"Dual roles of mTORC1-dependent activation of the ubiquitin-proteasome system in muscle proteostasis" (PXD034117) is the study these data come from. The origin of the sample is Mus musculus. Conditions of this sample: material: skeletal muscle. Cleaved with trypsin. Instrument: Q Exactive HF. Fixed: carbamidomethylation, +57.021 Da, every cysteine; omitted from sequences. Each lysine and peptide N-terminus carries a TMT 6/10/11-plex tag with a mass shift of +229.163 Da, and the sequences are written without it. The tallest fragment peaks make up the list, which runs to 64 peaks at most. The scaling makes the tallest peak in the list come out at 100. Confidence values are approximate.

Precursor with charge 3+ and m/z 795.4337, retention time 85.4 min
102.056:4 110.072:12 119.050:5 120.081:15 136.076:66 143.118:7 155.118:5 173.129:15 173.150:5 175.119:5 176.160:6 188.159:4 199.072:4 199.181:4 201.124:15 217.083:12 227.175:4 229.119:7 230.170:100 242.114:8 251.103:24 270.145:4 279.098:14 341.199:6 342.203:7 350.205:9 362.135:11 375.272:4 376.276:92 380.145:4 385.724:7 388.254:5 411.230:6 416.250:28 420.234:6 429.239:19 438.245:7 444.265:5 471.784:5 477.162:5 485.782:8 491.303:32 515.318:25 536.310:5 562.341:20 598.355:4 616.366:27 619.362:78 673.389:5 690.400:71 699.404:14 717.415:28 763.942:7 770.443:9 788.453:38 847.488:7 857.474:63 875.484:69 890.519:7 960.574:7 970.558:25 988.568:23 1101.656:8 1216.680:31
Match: WVTTASLLDYDTVAGADK (almost certain, 99%)
Theoretical neutral mass: 2383.2677 Da; Error: +4.9 ppm; Backbone bonds with an ion: 15 of 17; Protein match: Splicing factor 3B subunit 3 (Sf3b3, Q921M3); Position in protein: 1032-1049; Taxon: Mus musculus
Fragment ions:
  136.076 immonium Y
  173.129 internal VT-CO
  199.072 internal DT-H2O
  199.181 internal LL-CO
  201.124 internal VT
  217.083 internal DT
  227.175 internal LL
  229.119 internal LD
  230.170 intact tag
  251.103 internal DY-CO
  279.098 internal DY
  342.203 internal LLD
  362.135 internal YDT-H2O
  376.276 y1
  380.145 internal YDT
  388.254 a1
  416.250 b1
  491.303 y2
  515.318 b2
  562.341 y3
  598.355 b3-H2O
  616.366 b3
  619.362 y4
  690.400 y5
  699.404 b4-H2O
  717.415 b4
  770.443 b5-H2O
  788.453 b5
  847.488 a6
  857.474 b6-H2O
  875.484 b6
  890.519 y7
  960.574 a7
  970.558 b7-H2O
  988.568 b7
  1101.656 b8
  1216.680 b9